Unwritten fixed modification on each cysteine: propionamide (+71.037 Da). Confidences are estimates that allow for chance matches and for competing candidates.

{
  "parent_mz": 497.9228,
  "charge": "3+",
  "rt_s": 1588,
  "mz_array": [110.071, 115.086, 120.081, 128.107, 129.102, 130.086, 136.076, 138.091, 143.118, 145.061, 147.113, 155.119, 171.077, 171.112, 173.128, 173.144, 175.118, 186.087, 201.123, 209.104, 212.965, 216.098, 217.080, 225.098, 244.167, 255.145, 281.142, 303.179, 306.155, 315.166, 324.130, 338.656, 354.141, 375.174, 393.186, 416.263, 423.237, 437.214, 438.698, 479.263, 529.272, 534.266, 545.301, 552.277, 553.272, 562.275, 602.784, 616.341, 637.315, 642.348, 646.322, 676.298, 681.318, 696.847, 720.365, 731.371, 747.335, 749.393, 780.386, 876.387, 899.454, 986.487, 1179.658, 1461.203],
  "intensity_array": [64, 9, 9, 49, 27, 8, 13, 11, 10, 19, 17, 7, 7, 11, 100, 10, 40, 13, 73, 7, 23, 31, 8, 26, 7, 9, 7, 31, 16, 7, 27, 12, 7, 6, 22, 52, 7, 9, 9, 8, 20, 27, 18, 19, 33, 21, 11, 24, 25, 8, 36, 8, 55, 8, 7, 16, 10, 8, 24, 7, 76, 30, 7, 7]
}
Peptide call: VTPAHSPADAELGAR, probability 99%
Elemental formula: C63H102N20O22 | Theoretical neutral mass: 1490.7478 Da | Error: -0.8 ppm | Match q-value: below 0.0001 | Protein: Valine--tRNA ligase, mitochondrial (VARS2, F1N6L1) | Organism: Bos taurus | Observed mass: 1490.747 Da
Fragment assignments:
H immonium	110.071
int(LG-28)	143.118
int(LG)	171.112
a(2)	173.128
y(1)	175.118
b(2)	201.123
int(AH)	209.104
int(HS)	225.098
y(3)	303.179
int(PAH)	306.155
y(8)-17^2	393.186
y(4)	416.263
y(5)	545.301
y(11)-18^2	553.272
y(11)^2	562.275
y(6)	616.341
y(13)-18^2	637.315
y(13)^2	646.322
y(14)^2	696.847
y(7)	731.371
y(9)	899.454
y(10)	986.487

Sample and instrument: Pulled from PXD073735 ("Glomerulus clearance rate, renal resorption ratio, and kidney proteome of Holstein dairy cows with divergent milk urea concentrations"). Source species: Bos taurus. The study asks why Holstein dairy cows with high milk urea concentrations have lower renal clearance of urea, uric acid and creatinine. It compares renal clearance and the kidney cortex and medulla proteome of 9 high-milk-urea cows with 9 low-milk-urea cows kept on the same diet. Conditions of this sample: strain: German Holstein; material: kidney cortex and medulla; medium: total mixed ration, 15% crude protein. Proteins were subjected to digestion with trypsin. For these measurements the instrument was Q Exactive HF.